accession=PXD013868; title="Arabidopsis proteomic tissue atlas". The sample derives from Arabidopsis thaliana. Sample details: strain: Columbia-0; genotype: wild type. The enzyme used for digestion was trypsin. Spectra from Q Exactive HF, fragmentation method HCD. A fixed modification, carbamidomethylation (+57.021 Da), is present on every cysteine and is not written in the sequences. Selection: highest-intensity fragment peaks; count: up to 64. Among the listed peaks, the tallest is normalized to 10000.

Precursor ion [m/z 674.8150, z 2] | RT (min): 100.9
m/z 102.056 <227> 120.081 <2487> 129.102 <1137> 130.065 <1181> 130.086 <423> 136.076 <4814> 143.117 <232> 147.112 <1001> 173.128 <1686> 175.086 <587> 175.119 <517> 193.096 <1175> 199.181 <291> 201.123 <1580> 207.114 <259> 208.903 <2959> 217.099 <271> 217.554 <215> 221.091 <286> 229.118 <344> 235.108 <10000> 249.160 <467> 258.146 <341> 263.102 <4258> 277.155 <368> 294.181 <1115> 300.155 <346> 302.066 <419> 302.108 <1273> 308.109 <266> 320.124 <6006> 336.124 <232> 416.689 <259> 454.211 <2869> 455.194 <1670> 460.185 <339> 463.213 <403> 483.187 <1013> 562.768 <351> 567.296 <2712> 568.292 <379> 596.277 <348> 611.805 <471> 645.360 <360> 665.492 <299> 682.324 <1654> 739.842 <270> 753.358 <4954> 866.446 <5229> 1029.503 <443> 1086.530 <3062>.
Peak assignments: 120.081 Imm-F; 129.102 y1-H2O; 130.086 y1-NH3; 136.076 Imm-Y; 147.112 y1; 193.096 internal GY-CO; 201.123 internal DI-CO; 221.091 internal GY; 229.118 internal DI; 235.108 a2; 263.102 b2; 277.155 y2-NH3; 294.181 y2; 300.155 internal LAD; 308.109 internal CF; 320.124 b3; 454.211 y3; 455.194 a4; 460.185 internal ADIC; 483.187 b4; 567.296 y4; 596.277 b5; 682.324 y5; 753.358 y6; 866.446 y7; 1029.503 y8; 1086.530 y9
Assignment: DFGYLADICFK - 99%
Modified residues: only the fixed ones | Chemical formula: C63H89N13O18S | Monoisotopic mass: 1347.6169 Da | Precursor error: -1.1 ppm | Intensity explained: 81% | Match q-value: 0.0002 | Measured neutral mass: 1347.615 Da | Order not fixed by the main ion series: D1-F2